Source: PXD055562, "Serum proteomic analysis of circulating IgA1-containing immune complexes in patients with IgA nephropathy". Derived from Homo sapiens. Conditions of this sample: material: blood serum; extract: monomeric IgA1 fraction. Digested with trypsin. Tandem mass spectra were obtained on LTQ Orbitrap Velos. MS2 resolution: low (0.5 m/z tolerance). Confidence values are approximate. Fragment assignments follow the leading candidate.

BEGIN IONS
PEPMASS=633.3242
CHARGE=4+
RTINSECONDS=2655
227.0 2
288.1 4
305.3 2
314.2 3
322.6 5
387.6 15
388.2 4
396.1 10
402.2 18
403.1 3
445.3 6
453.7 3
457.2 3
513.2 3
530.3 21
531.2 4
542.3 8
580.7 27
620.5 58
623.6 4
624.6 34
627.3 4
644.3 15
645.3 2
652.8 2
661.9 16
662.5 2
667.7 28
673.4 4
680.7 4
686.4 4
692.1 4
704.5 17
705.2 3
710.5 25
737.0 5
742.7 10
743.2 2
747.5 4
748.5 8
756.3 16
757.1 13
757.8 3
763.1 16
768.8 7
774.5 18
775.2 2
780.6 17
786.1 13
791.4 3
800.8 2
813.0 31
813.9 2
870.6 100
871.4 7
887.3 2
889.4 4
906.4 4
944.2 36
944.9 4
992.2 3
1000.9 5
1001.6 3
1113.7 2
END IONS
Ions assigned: b15²⁺ (870.6), b16²⁺ (944.2), b14²⁺ (813.0), b17³⁺ or y11-H2O²⁺ (667.7), b10-H2O²⁺ or b15³⁺ (580.7), b18³⁺ (710.5), y4 (530.3), y3 (402.2), b13²⁺ (756.3), y5 (644.3), b20³⁺ (786.1), y6²⁺ (396.1), b17²⁺ (1000.9), y7-NH3 (889.4), y2 (288.1), y4 iso1 (531.2), y5-NH3 (627.3), y7 (906.4), y6 (791.4), b4 (457.2), y3 iso1 (403.1), y4-NH3 (513.2), a3 (314.2), y5 iso1 (645.3), b2 (227.0)
Assignment: ILDDLRAEDHFSVIDFNQNIR
Certainty: 99%
Other possibilities: none in contention
Calculated mass: 2529.2612 Da
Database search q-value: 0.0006
Protein match: Inter-alpha-trypsin inhibitor heavy chain H2 (ITIH2, P19823)
Organism: Homo sapiens
Measured neutral mass: 2529.268 Da
Termini: one end was not made by the enzyme
Order not fixed by the main ion series: L5-V13